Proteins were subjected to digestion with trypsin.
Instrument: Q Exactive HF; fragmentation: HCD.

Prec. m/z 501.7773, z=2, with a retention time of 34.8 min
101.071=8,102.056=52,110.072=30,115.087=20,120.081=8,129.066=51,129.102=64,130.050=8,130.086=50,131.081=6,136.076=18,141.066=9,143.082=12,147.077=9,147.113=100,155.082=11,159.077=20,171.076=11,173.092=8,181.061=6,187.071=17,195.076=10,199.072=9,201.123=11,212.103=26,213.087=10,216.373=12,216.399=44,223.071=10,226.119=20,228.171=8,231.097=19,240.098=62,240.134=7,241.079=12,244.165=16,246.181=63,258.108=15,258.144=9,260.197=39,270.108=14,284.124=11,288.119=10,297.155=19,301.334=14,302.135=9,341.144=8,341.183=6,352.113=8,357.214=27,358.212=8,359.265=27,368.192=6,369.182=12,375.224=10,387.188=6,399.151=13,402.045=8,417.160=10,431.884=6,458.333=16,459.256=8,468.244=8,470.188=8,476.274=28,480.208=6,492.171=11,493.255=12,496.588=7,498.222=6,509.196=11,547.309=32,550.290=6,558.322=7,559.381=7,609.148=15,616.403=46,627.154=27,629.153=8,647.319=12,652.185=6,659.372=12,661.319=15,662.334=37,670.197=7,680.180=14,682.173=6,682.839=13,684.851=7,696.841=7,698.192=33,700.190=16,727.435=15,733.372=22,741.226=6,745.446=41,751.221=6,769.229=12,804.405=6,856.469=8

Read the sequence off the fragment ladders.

Precursor m/z = 501.7773, charge = 2+, neutral mass = 1001.540 Da.

y-ion ladder, read starting at the C-terminus, from H2O plus a proton (19.018):
y1 147.113: +128.095 = K
y2 260.197: +113.084 = L/I
y3 359.265: +99.068 = V
y4 458.333: +99.068 = V
y5 559.381: +101.048 = T
y6 616.403: +57.022 = G
y7 745.446: +129.043 = E
The gap from the last y ion to the whole peptide (MH+) is 257.10, which corresponds to a gap consistent with A + W, or E + Q

Sequence with mass gaps: <gap 257.10>EGTVVLK. Read L as L or I.

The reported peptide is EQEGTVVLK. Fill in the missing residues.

Gap 257.10 -> EQ (257.101)
Total: 1001.539 Da calculated, 1001.540 Da from the precursor.

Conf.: near certain
Marked peaks:
  147.113 y1 +K
  260.197 y2 +L
  359.265 y3 +V
  458.333 y4 +V
  559.381 y5 +T
  616.403 y6 +G
  745.446 y7 +E
  258.108 b2 +EQ
  129.102 y1-18
  130.086 y1-17
  727.435 y7-18
  240.098 b2-18
  241.079 b2-17
  102.056 a1
  240.134 internal GTV-18
  258.144 internal GTV
  270.108 internal EGT-18
  288.119 internal EGT
  357.214 internal GTVV
  387.188 internal EGTV
  101.071 immonium Q